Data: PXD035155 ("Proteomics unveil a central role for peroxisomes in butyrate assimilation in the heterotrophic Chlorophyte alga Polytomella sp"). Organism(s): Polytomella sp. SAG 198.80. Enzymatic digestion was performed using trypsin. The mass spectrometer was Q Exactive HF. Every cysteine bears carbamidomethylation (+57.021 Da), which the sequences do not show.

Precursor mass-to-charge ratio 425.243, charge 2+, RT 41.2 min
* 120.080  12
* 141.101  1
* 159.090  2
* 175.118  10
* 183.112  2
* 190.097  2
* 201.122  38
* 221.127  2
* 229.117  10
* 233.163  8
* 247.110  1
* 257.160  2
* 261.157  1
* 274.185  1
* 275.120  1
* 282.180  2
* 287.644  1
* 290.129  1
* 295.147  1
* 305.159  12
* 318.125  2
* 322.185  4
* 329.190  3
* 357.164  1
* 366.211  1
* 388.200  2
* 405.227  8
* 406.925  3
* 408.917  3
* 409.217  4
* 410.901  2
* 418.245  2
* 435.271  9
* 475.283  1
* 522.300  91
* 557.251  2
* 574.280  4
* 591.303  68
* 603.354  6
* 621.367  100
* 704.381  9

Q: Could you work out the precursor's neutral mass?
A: M = (m/z − 1.00728) × 2 = 848.471 Da.

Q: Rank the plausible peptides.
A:
1. DLVSIFR (prob. 99%)

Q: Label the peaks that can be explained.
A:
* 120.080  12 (imm(F))
* 141.101  1 (unassigned)
* 159.090  2 (unassigned)
* 175.118  10 (y1)
* 183.112  2 (unassigned)
* 190.097  2 (unassigned)
* 201.122  38 (a2)
* 221.127  2 (unassigned)
* 229.117  10 (b2)
* 233.163  8 (int. IF-CO)
* 247.110  1 (unassigned)
* 257.160  2 (unassigned)
* 261.157  1 (int. IF)
* 274.185  1 (unassigned)
* 275.120  1 (unassigned)
* 282.180  2 (unassigned)
* 287.644  1 (unassigned)
* 290.129  1 (unassigned)
* 295.147  1 (unassigned)
* 305.159  12 (y2-NH3)
* 318.125  2 (unassigned)
* 322.185  4 (y2)
* 329.190  3 (unassigned)
* 357.164  1 (unassigned)
* 366.211  1 (unassigned)
* 388.200  2 (unassigned)
* 405.227  8 (unassigned)
* 406.925  3 (unassigned)
* 408.917  3 (unassigned)
* 409.217  4 (unassigned)
* 410.901  2 (unassigned)
* 418.245  2 (y3-NH3)
* 435.271  9 (y3)
* 475.283  1 (unassigned)
* 522.300  91 (y4)
* 557.251  2 (unassigned)
* 574.280  4 (unassigned)
* 591.303  68 (unassigned)
* 603.354  6 (y5-H2O)
* 621.367  100 (y5)
* 704.381  9 (unassigned)

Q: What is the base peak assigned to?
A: The ion y5 accounts for m/z 621.367: the last 5 residues (VSIFR), charge 1+.

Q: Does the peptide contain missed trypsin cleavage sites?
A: No, none.